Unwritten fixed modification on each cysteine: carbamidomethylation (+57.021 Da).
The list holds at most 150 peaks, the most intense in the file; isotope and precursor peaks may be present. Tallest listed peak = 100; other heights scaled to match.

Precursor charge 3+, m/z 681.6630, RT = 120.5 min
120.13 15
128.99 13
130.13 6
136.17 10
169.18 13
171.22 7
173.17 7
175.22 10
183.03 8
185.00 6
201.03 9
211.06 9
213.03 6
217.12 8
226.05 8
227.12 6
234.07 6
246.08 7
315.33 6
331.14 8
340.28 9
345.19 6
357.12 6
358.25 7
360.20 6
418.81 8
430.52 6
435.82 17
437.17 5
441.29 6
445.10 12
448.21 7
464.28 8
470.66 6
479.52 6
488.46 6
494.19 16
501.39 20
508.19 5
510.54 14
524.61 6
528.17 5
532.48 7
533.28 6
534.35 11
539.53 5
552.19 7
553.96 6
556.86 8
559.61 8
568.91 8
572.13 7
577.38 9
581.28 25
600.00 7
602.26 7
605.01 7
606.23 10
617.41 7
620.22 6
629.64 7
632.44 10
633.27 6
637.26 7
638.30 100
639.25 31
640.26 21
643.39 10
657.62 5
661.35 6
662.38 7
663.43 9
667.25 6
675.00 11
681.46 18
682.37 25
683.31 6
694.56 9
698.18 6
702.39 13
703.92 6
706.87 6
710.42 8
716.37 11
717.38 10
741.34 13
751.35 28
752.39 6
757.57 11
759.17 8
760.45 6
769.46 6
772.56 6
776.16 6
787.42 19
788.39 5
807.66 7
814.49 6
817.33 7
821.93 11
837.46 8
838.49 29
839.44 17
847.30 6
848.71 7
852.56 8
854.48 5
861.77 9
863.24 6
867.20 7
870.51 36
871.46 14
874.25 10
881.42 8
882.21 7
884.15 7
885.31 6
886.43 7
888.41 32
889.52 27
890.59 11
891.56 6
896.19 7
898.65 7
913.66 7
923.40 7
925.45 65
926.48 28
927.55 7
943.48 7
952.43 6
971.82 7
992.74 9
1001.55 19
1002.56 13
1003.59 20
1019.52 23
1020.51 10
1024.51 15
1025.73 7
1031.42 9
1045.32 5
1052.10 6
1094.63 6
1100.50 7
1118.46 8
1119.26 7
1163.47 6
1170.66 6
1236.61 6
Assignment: PLEQTFATMVSSLGSGMMR (0.99)
Modified residues: none
Elemental formula: C86H143N23O28S3
Calculated mass: 2041.9635 Da
Error: +1.8 ppm
Intensity explained: 36%
Cleavages seen: 13 of 18
From protein: Phosphatidylinositol-3-phosphatase SAC1 (SACM1L, Q9NTJ5)
Residues: 316-334
Neutral mass: 2041.967 Da
Stretches of unproven order: P1-E3, Q4-F6
Peaks accounted for:
y1: 175.22
y3: 437.17
y4: 494.19
y5: 581.28
y6: 638.30
y7: 751.35
y8: 838.49
y9: 925.45
y10: 1024.51
b3: 340.28
b6: 716.37
b7: 787.42
b8: 888.41
b9: 1019.52
b9^2+: 510.54
b8-H2O: 870.51
b9-H2O^2+: 501.39
b13-H2O^2+: 694.56
imm. F: 120.13
y6 isotope: 639.25
y7 isotope: 752.39
y8 isotope: 839.44
y9 isotope: 926.48
b9 isotope: 1020.51

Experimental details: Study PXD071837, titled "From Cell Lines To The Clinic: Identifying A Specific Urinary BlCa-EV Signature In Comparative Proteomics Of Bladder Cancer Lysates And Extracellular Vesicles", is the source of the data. Organism: Homo sapiens. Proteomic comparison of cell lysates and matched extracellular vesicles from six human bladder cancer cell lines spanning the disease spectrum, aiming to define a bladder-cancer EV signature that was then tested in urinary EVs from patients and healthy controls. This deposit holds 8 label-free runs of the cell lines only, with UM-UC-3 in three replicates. Protease: trypsin. The fragmentation method was HCD, and the measurements were made on Orbitrap Eclipse. Expect fragment mass errors of up to 0.5 m/z.